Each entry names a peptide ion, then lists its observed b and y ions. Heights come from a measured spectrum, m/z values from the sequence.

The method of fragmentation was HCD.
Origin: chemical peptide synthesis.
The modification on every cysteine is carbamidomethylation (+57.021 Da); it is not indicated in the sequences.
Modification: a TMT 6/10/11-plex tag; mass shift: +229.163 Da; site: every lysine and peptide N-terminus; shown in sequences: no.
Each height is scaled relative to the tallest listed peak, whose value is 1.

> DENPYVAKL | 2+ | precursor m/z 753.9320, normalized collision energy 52
345.1971 / 1.00 b1
474.2397 / 0.47 b2
489.3598 / 0.06 y2
560.3969 / 0.07 y3
588.2827 / 0.46 b3
659.4653 / 0.02 y4
685.3354 / 0.14 b4
848.3987 / 0.05 b5

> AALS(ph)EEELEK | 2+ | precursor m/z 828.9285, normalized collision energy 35
301.2073 / 0.46 b1
372.2444 / 0.49 b2
376.2757 / 1.00 y1
485.3285 / 0.25 b3
505.3183 / 0.22 y2
618.4024 / 0.23 y3
747.4450 / 0.18 y4
876.4876 / 0.12 y5
1005.5302 / 0.11 y6

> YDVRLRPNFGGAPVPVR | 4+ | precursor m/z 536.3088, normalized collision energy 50
175.1190 / 0.83 y1
186.1237 / 0.03 y3++
274.1874 / 0.08 y2
371.2401 / 0.65 y3
382.2186 / 0.07 b4++
393.2336 / 0.27 b1
438.7607 / 0.01 b5++
470.3085 / 0.13 y4
483.2718 / 0.01 b10+++
502.2789 / 0.03 b11+++
508.2605 / 1.00 b2
545.6583 / 0.01 y15+++
565.3376 / 0.02 b7++
567.3613 / 0.32 y5
591.3317 / 0.02 b14+++
607.3289 / 0.05 b3
633.8569 / 0.02 y12++
638.3984 / 0.03 y6
690.3989 / 0.02 y13++
695.4199 / 0.07 y7
695.8933 / 0.03 b9++
724.4040 / 0.03 b10++
752.4413 / 0.13 y8
752.9147 / 0.08 b11++
763.4300 / 0.01 b4
788.4333 / 0.02 b12++
876.5141 / 0.02 b5
899.5098 / 0.04 y9
1013.5527 / 0.02 y10
1110.6055 / 0.05 y11

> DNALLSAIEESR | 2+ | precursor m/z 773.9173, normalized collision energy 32
175.1190 / 0.30 y1
262.1510 / 1.00 y2
345.1971 / 0.48 b1
391.1936 / 0.35 y3
459.2401 / 0.22 b2
520.2361 / 0.09 y4
530.2772 / 0.36 b3
633.3203 / 0.07 y5
643.3613 / 0.52 b4
704.3574 / 0.10 y6
756.4453 / 0.45 b5
791.3893 / 0.30 y7
843.4774 / 0.24 b6
904.4734 / 0.29 y8
914.5145 / 0.39 b7
1017.5575 / 0.21 y9
1027.5985 / 0.23 b8
1088.5946 / 0.15 y10
1156.6411 / 0.27 b9
1202.6376 / 0.34 y11
1285.6837 / 0.33 b10
1372.7157 / 0.12 b11

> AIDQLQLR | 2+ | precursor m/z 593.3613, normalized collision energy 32
175.1190 / 0.36 y1
288.2030 / 0.05 y2
301.2073 / 0.26 b1
414.2914 / 0.12 b2
416.2616 / 0.04 y3
529.3184 / 0.76 b3
657.4042 / 1.00 y5
770.4610 / 0.28 b5
772.4312 / 0.14 y6
885.5153 / 0.19 y7
898.5195 / 0.33 b6
1011.6036 / 0.14 b7

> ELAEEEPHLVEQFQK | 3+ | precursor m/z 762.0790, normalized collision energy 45
359.2128 / 0.51 b1
376.2757 / 0.34 y1
472.2969 / 0.50 b2
504.3343 / 0.20 y2
543.3340 / 0.69 b3
582.7903 / 0.08 b8++
639.3324 / 0.01 b9++
651.4027 / 0.17 y3
672.3766 / 0.96 b4
779.4613 / 0.07 y4
801.4192 / 1.00 b5
908.5039 / 0.07 y5
930.4617 / 0.90 b6
1007.5723 / 0.06 y6
1027.5145 / 0.09 b7
1120.6564 / 0.02 y7

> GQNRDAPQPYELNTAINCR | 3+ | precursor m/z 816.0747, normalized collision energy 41
175.1190 / 0.43 y1
287.1917 / 0.14 b1
335.1496 / 0.17 y2
343.2008 / 0.09 b4++
400.7143 / 1.00 b5++
415.2502 / 0.16 b2
436.2328 / 0.15 b6++
449.1925 / 0.21 y3
484.7592 / 0.22 b7++
529.2932 / 0.14 b3
548.7885 / 0.82 b8++
562.2766 / 0.17 y4
597.3149 / 0.15 b9++
633.3137 / 0.24 y5
678.8466 / 0.24 b10++
685.3943 / 0.04 b4
734.3614 / 0.23 y6
743.3678 / 0.66 b11++
799.9099 / 0.16 b12++
800.4212 / 0.39 b5
848.4043 / 0.36 y7
856.9313 / 0.20 b13++
871.4584 / 0.07 b6
907.4551 / 0.07 b14++
961.4884 / 0.29 y8
968.5111 / 0.04 b7
1090.5310 / 0.16 y9
1096.5697 / 0.17 b8
1253.5942 / 0.09 y10
1350.6471 / 0.23 y11
1478.7057 / 0.03 y12
1575.7584 / 0.05 y13
1761.8225 / 0.03 y15

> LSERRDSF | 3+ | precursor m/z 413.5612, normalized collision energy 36
166.0863 / 0.70 y1
253.1183 / 0.08 y2
340.6774 / 0.22 y5++
343.2543 / 1.00 b1
358.2186 / 0.26 b4++
430.2863 / 0.62 b2
436.2692 / 0.18 b5++
448.7147 / 0.16 y7++
493.7827 / 0.14 b6++
524.2463 / 0.12 y4
559.3289 / 0.62 b3
715.4300 / 0.12 b4

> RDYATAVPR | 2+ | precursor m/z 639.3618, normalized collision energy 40
175.1190 / 1.00 y1
272.1717 / 0.38 y2
371.2401 / 0.05 y3
386.2713 / 0.15 b1
418.7268 / 0.17 b5++
442.2773 / 0.06 y4
454.2454 / 0.33 b6++
501.2982 / 0.10 b2
503.7796 / 0.15 b7++
543.3250 / 0.06 y5
614.3621 / 0.05 y6
735.3987 / 0.03 b4
777.4254 / 0.35 y7
836.4464 / 0.10 b5
892.4523 / 0.29 y8
907.4835 / 0.38 b6
1006.5519 / 0.23 b7

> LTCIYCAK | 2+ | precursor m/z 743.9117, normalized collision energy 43
343.2543 / 1.00 b1
376.2757 / 0.55 y1
444.3019 / 0.48 b2
447.3128 / 0.40 y2
604.3326 / 0.91 b3
607.3435 / 0.47 y3
717.4167 / 0.35 b4
770.4068 / 0.36 y4
880.4800 / 0.19 b5
883.4909 / 0.08 y5
1040.5106 / 0.07 b6
1043.5215 / 0.06 y6
1111.5477 / 0.03 b7
1144.5692 / 0.09 y7